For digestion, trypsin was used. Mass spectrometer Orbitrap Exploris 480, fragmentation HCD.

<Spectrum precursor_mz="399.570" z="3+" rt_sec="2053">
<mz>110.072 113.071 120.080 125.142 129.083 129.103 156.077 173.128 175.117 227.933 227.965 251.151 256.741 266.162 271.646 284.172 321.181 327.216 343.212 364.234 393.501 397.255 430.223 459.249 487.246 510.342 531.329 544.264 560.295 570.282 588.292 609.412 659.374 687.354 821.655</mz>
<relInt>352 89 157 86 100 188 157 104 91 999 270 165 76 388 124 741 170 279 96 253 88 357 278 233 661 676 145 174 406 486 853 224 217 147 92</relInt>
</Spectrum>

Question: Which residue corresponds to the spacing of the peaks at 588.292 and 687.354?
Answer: The observed gap, 99.062, agrees with the residue mass of valine (V), 99.068.

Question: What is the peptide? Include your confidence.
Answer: RGLCGTVLIHK (high, 99%)

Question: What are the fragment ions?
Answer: imm(H) (110.072), y1-H2O+ (129.103), int. IH (251.151), y2-H2O+ (266.162), y2+ (284.172), b3+ (327.216), int. LIH (364.234), y3+ (397.255), b4+ (430.223), a5+ (459.249), b5+ (487.246), y4+ (510.342), a6+ (560.295), b6-H2O+ (570.282), b6+ (588.292), y5+ (609.412), b7+ (687.354)

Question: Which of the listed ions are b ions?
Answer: b3, b4, b5, b6 and b7.